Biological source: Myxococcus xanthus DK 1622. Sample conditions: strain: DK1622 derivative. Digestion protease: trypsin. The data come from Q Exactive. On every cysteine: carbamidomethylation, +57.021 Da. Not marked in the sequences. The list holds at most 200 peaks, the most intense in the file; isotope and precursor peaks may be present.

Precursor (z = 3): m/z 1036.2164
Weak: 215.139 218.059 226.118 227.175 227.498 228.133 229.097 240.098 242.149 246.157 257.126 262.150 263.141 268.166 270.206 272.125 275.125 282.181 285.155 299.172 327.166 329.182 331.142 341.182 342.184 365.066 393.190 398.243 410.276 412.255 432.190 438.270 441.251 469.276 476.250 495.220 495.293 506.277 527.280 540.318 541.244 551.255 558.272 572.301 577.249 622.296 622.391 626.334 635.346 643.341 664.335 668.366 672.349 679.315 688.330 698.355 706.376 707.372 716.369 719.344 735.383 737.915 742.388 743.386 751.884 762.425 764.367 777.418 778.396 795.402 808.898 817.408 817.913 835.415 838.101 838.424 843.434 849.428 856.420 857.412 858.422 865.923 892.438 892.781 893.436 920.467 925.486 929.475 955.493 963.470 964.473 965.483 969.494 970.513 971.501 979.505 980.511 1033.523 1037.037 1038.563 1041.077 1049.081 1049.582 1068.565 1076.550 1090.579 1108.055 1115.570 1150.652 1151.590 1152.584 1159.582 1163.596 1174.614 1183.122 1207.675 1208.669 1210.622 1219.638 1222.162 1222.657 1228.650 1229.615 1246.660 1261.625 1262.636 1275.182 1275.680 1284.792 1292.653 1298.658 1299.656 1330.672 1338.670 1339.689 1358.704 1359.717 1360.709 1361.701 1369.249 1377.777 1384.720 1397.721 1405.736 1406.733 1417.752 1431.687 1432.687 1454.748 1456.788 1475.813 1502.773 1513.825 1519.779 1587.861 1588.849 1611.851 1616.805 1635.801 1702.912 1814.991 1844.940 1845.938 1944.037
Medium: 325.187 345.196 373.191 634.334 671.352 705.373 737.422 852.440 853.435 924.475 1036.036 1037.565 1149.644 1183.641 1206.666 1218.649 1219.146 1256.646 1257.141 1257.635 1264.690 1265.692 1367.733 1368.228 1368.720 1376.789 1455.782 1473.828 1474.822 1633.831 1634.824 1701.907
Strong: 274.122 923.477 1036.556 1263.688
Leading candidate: MAAVGQLAGGVAHEINNPLGGILAFAQLMSR
Confidence in the match: very strong
Other possibilities: none in contention
Theoretical neutral mass: 3105.6216 Da
Intensity explained: 60%
Order not shown by the fragments: M1-A3, G5-Q6, A12-H13, S30-R31
Fragment ions: 227.175 [internal IL]; 228.133 [internal IN]; 242.149 [internal QL]; 262.150 [y2]; 268.166 [internal PLG]; 274.122 [b3]; 275.125 [b3 13C]; 285.155 [internal VGQ]; 299.172 [internal GQL]; 325.187 [internal NPL]; 345.196 [a4]; 373.191 [b4]; 393.190 [y3]; 398.243 [internal VGQL]; 438.270 [internal PLGGI]; 506.277 [y4]; 541.244 [b6-NH3]; 558.272 [b6]; 634.334 [y5]; 671.352 [b7]; 672.349 [b7 13C]; 705.373 [y6]; 706.376 [y6 13C]; 737.422 [y14++]; 742.388 [b8]; 751.884 [b16-NH3++]; 808.898 [b17-NH3++]; 817.408 [b17++]; 817.913 [b17++ 13C]; 835.415 [y7-NH3]; 838.424 [b10-H2O]; 852.440 [y7]; 856.420 [b10]; 857.412 [b18-NH3++]; 865.923 [b18++]; 923.477 [y8]; 924.475 [y8 13C]; 925.486 [y8 13C2]; 955.493 [b11]; 979.505 [b21++]; 1076.550 [y20++]; 1149.644 [y10]; 1150.652 [y10 13C]; 1163.596 [b13]; 1174.614 [y23-NH3++]; 1183.122 [y23++]; 1206.666 [y11]; 1207.675 [y11 13C]; 1208.669 [y11 13C2]; 1218.649 [y24++]; 1219.146 [y24++ 13C]; 1219.638 [y24++ 13C2]; 1228.650 [b26-NH3++]; 1246.660 [y12-NH3]; 1263.688 [y12]; 1264.690 [y12 13C]; 1265.692 [y12 13C2]; 1275.182 [y25++]; 1275.680 [y25++ 13C]; 1292.653 [b14]; 1358.704 [y27-H2O++]; 1367.733 [y27++]; 1368.228 [y27++ 13C]; 1368.720 [y27++ 13C2]; 1376.789 [y13]; 1405.736 [b15]; 1406.733 [b15 13C]; 1473.828 [y14]; 1474.822 [y14 13C]; 1475.813 [y14 13C2]; 1519.779 [b16]; 1587.861 [y15]; 1616.805 [b17-NH3]; 1633.831 [b17]; 1634.824 [b17 13C]; 1701.907 [y16]; 1702.912 [y16 13C]; 1814.991 [y17]; 1944.037 [y18]